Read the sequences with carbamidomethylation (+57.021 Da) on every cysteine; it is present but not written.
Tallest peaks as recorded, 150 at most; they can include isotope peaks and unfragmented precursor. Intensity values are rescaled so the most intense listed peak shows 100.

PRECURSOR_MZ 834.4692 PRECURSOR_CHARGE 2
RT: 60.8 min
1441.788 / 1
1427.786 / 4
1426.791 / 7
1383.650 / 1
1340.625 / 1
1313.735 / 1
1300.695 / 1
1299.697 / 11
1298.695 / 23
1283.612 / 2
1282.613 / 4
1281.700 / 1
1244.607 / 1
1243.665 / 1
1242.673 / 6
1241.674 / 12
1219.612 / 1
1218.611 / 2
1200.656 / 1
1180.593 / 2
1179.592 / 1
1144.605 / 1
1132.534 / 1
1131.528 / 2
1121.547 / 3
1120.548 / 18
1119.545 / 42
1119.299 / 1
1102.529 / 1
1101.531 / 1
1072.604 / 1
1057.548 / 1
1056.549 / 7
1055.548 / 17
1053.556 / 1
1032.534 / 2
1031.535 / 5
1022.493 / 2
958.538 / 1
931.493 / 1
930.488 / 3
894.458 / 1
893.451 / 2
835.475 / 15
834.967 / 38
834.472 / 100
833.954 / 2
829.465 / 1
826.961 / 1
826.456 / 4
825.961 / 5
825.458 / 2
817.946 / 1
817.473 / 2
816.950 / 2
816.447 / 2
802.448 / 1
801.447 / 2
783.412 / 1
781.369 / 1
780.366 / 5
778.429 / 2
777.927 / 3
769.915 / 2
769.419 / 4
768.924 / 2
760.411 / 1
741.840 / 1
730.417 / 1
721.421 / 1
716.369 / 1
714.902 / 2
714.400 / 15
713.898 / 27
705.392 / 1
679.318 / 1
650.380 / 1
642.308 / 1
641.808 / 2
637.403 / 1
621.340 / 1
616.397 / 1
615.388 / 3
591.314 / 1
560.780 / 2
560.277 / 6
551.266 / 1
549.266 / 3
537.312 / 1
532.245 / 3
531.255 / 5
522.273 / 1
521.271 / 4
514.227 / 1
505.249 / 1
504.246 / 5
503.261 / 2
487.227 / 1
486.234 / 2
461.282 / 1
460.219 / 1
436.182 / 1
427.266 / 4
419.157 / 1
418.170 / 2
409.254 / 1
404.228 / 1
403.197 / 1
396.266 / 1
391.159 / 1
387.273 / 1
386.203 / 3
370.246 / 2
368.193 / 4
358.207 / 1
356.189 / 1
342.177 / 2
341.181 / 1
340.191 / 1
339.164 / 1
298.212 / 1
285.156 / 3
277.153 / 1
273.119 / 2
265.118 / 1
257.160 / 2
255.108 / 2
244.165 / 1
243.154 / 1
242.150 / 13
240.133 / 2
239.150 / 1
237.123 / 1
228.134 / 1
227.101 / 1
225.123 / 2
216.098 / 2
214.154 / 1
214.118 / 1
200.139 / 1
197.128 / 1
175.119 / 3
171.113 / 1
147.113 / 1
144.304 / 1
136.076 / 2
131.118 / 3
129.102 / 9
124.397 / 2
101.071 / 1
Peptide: IQKGPLTEADVEIVR (almost certain)
Formula: C73H126N20O24 | Mass error: -0.9 ppm | Intensity explained: 58% | Cleavages seen: 10 of 14 | Observed mass: 1666.924 Da | Order not shown by the fragments: P5-L6, A9-D10, V11-E12, I13-V14
Peak annotations: 175.119 -> y1, 387.273 -> y3, 615.388 -> y5, 801.447 -> y7, 930.488 -> y8, 1031.535 -> y9, 1241.674 -> y11, 621.340 -> y11(2+), 1298.695 -> y12, 1426.791 -> y13, 713.898 -> y13(2+), 777.927 -> y14(2+), 242.150 -> b2, 370.246 -> b3, 427.266 -> b4, 637.403 -> b6, 1053.556 -> b10, 257.160 -> y2-17, 705.392 -> y13-17(2+), 768.924 -> y14-18(2+), 769.419 -> y14-17(2+), 225.123 -> b2-17, 409.254 -> b4-18, 721.421 -> b7-17, 214.154 -> a2, 825.458 -> p-18(2+), 825.961 -> p-17(2+), 834.472 -> p(2+), 101.071 -> Q immonium, 243.154 -> b2 M+1, 714.400 -> y13(2+) M+1, 714.902 -> y13(2+) M+2, 769.915 -> y14-17(2+) M+1, 778.429 -> y14(2+) M+1, 802.448 -> y7 M+1, 826.456 -> p-17(2+) M+1, 826.961 -> p-17(2+) M+2, 834.967 -> p(2+) M+1, 835.475 -> p(2+) M+2, 931.493 -> y8 M+1, 1032.534 -> y9 M+1, 1242.673 -> y11 M+1, 1299.697 -> y12 M+1, 1300.695 -> y12 M+2, 1427.786 -> y13 M+1
Probably mixed in: LGNTYPEITQM(ox)QTR/2 at m/z 834.40, with 171.113 -> b2, 285.156 -> b3, 386.203 -> b4, 404.228 -> y3, 549.266 -> b5, 679.318 -> y5, 780.366 -> y6, 893.451 -> y7, 1022.493 -> y8, 1119.545 -> y9, 1282.613 -> y10, 1383.650 -> y11

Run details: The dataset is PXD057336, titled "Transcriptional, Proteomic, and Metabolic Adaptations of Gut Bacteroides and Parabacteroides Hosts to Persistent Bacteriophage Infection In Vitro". The proteins underwent trypsin digestion. How were the spectra acquired? On Orbitrap Exploris 480, using HCD.